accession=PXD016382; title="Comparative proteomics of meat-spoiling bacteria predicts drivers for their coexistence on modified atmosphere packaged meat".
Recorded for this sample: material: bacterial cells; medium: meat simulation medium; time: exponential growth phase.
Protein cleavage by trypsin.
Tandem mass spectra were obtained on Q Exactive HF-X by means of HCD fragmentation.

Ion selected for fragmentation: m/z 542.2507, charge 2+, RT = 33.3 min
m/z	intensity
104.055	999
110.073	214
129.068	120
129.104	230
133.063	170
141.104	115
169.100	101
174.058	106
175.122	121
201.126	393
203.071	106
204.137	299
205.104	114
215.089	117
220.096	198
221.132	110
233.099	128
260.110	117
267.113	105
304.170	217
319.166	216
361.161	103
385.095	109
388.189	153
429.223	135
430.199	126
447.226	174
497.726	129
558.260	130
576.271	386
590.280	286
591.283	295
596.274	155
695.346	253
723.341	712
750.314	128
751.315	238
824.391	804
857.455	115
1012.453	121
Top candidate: AGMTFEQDGK
Match confidence: 99%
Mods: none
Elemental formula: C45H70N12O17S
Monoisotopic mass: 1082.4703 Da
Intensity explained: 57%
Bond coverage: 8 of 9
Organism: Brochothrix thermosphacta
Precursor neutral mass: 1082.487 Da
Order not shown by the fragments: G9-K10
Fragment annotation: imm. M = 104.055; b2 = 129.068; y1-H2O = 129.104; y2 = 204.137; int MT-CO = 205.104; int MT-H2O = 215.089; int MT = 233.099; b3 = 260.110; y3 = 319.166; b4 = 361.161; y4-NH3 = 430.199; y4 = 447.226; y9-H2O^2 = 497.726; y5-H2O = 558.260; y5 = 576.271; y6 = 723.341; y7 = 824.391; y9 = 1012.453